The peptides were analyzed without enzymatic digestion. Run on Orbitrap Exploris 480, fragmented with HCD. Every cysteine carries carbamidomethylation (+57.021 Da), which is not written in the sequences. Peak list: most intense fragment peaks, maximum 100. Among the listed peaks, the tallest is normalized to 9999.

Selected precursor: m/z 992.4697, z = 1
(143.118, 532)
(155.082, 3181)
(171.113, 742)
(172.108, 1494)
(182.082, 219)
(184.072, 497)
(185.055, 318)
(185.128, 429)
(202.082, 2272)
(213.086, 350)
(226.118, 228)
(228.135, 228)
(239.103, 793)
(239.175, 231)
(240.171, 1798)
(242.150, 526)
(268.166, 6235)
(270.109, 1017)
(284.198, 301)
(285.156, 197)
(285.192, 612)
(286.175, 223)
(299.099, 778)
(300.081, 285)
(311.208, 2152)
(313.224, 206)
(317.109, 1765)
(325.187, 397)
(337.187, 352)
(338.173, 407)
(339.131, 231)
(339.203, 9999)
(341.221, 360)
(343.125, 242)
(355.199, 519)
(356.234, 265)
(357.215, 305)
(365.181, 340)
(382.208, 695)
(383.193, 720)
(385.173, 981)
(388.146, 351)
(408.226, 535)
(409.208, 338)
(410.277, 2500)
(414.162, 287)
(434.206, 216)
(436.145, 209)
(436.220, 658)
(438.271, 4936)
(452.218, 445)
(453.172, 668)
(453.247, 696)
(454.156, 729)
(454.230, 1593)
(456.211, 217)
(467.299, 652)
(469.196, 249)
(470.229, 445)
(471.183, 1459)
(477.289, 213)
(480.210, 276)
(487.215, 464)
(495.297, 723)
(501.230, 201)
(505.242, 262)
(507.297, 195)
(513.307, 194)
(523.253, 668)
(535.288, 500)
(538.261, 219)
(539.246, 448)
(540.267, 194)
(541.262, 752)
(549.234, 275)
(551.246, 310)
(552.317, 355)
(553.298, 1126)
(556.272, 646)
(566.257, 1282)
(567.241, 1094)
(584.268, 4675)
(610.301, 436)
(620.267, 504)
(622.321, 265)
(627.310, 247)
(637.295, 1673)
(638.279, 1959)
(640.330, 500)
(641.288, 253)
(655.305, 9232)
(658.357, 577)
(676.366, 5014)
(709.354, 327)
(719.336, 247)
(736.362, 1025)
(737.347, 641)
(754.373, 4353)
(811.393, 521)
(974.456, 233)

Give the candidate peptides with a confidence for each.
NSDPGLAVGY (near certain, 99%)

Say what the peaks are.
y1 182.082, b2 202.082, internal AVG 228.135, y2 239.103, internal GLA 242.150, internal PGL 268.166, internal DPG 270.109, internal LAV 284.198, b3 317.109, y3 338.173, internal PGLA 339.203, internal GLAV 341.221, internal DPGL 383.193, y4 409.208, b4 414.162, internal PGLAV 438.271, b5-H2O 453.172, b5-NH3 454.156, b5 471.183, a6 556.272, b6-H2O 566.257, b6-NH3 567.241, b6 584.268, a7 627.310, b7-H2O 637.295, b7-NH3 638.279, b7 655.305, y7 676.366, b8-H2O 736.362, b8-NH3 737.347, b8 754.373, b9 811.393, parent-H2O 974.456

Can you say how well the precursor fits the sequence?
The deviation from the calculated m/z of 992.4684 is +1.4 ppm.

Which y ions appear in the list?
y1, y2, y3, y4 and y7.

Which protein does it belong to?
Cartilage oligomeric matrix protein (COMP, P49747), residues 565 to 574; the same sequence is also encoded elsewhere (other genes: 2).